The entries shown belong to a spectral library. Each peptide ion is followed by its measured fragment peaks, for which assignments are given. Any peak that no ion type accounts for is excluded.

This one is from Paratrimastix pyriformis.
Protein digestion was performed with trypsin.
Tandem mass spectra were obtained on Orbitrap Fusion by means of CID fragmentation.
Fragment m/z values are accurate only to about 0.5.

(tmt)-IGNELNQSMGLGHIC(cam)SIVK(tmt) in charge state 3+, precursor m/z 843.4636
<376.29, 56> y1
<475.39, 41> y2
<543.26, 30> y7^2 or b8^2
<643.33, 28> b4
<675.43, 32> y4
<790.90, 76> b13^2
<835.53, 100> y5
<927.38, 22> b15^2
<948.71, 75> y6
<1077.05, 43> b18^2
<1085.63, 24> y7 or b8
<1142.69, 47> y8
<1386.91, 35> b11
<1443.93, 28> y11 or b12
Match confidence: confident